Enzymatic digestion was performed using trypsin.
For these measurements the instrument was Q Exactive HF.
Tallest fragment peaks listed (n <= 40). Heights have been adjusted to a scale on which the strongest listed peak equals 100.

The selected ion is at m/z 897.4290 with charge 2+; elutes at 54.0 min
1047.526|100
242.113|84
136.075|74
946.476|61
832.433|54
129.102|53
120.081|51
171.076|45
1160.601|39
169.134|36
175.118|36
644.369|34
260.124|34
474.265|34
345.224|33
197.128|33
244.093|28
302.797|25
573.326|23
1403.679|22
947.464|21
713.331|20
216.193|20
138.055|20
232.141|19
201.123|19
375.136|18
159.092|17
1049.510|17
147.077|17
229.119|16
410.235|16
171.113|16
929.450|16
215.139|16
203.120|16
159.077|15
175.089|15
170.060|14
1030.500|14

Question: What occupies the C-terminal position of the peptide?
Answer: R = arginine.

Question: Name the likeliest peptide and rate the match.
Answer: TSAMDQLTNGMAVELGR
Assignment confidence: firm, 99%

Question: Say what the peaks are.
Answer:
- y10, 1047.526
- b3-18, 242.113
- y9, 946.476
- y8, 832.433
- b2-18, 171.076
- y11, 1160.601
- y1, 175.118
- y6, 644.369
- b3, 260.124
- y4, 474.265
- y3, 345.224
- int(LT-18), 197.128
- int(DQ), 244.093
- y5, 573.326
- y13, 1403.679
- y2, 232.141
- int(VE-28), 201.123
- int(VE), 229.119
- int(AV), 171.113
- y9-17, 929.450
- int(LT), 215.139
- int(SA), 159.077
- y10-17, 1030.500

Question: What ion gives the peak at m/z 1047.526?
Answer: The ion observed at m/z 1047.526 is y10. It represents the last 10 residues (TNGMAVELGR), charge 1+.

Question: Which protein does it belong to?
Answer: Allergen Asp f 15 (AFUA_2G12630, O60022, Aspergillus fumigatus), residues 119 to 135.

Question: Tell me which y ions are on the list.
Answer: y1, y2, y3, y4, y5, y6, y8, y9, y10, y11 and y13.